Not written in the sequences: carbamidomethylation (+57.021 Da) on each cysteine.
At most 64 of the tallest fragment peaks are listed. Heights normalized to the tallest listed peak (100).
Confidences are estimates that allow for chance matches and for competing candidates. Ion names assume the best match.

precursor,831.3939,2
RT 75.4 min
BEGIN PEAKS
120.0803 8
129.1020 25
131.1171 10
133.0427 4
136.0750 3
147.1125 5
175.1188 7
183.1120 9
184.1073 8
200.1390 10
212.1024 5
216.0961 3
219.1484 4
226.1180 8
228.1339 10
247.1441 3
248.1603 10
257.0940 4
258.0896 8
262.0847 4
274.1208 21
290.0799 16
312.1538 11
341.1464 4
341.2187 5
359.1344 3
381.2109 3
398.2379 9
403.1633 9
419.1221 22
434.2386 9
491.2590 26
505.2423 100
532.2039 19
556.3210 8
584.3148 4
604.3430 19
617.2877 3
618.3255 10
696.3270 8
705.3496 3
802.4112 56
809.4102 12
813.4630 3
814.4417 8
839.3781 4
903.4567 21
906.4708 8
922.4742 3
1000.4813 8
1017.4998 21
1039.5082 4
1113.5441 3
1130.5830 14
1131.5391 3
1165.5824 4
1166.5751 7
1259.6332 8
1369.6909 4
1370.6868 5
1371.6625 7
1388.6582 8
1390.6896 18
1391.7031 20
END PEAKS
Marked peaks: 147.1125 y1, 248.1603 y2, 505.2423 y4, 618.3255 y5, 802.4112 y7, 903.4567 y8, 1017.4998 y9, 1130.5830 y10, 1259.6332 y11, 1388.6582 y12, 274.1208 b2, 403.1633 b3, 532.2039 b4, 129.1020 y1-H2O, 1000.4813 y9-NH3, 200.1390 internal LN-CO, 216.0961 internal NT, 228.1339 internal LN, 258.0896 internal PC, 262.0847 internal CT, 290.0799 internal CE, 359.1344 internal PCT, 419.1221 internal CEE, 133.0427 imm(C(cam))
Best candidate: ICEELNTPSLPCTK - 0.99
Modifications: only the fixed ones | Formula: C69H116N18O25S2 | Calculated mass: 1660.7800 Da | Precursor error: -4.1 ppm | Bond coverage: 10 of 13 | Source protein: Uncharacterized protein (MEDL_10751, A0A8S3QKQ5) | Location: 26-39 | Taxon: Mytilus edulis | Order not shown by the fragments: I1-C2, P8-S9, P11-C12

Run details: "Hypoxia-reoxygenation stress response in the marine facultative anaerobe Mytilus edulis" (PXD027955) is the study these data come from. Sample: Mytilus edulis. Experimental condition: material: digestive gland mitochondria; extract: phosphoprotein enrichment; treatment: hypoxia-reoxygenation (10 min anoxia, 15 min reoxygenation). The sample was digested using trypsin. Source instrument: Q Exactive.